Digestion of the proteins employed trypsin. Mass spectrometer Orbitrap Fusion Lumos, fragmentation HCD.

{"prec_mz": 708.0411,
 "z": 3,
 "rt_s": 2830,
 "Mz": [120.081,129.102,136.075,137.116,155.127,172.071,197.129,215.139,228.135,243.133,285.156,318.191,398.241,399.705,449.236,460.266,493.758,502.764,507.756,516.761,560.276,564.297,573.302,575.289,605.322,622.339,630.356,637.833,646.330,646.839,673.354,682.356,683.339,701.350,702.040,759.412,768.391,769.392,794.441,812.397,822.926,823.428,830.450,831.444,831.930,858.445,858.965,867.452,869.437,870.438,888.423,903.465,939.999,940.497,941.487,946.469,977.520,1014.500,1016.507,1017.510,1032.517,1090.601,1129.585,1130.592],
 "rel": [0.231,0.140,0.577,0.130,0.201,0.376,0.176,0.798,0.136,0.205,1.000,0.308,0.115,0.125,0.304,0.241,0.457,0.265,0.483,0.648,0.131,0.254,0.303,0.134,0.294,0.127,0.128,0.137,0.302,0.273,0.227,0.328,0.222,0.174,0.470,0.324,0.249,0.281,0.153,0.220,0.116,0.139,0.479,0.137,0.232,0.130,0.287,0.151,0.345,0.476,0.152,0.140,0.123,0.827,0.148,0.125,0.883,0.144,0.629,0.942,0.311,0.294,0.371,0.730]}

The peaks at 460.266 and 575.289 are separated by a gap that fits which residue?
The gap is 115.023, which matches aspartate (D), residue mass 115.027.

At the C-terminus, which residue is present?
Lysine (K)

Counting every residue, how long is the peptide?
Length: 18 residues.

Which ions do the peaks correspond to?
y_1+ 155.127
y_2+ 318.191
y_4+ 460.266
y_5+ 575.289
y_6+ 646.330
y_7+ 759.412
y_8+ 830.450
y_9+ 977.520
y_10+ 1090.601
y_14++ 794.441
y_15++ 858.965
y_16++ 940.497
b_2+ 243.133
b_5+ 701.350
b_6++ 399.705
b_8+ 1032.517
b_8++ 516.761
b_9++ 573.302
b_10++ 646.839
b_11++ 682.356
b_14++ 831.930
b_15++ 867.452
y_1-H2O+ 137.116
b_5-H2O+ 683.339
b_8-H2O+ 1014.500
b_8-H2O++ 507.756
b_9-H2O++ 564.297
b_10-H2O++ 637.833
b_11-H2O++ 673.354
b_14-H2O++ 822.926
b_15-H2O++ 858.445
a_2+ 215.139
precursor-H2O+++ 702.040
immonium F 120.081
immonium Y 136.075
b_14-H2O++ isotope 823.428

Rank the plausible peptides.
ELYER[+10.0083]PPHLFAIADAAYK[+8.0142]
Certainty: 99%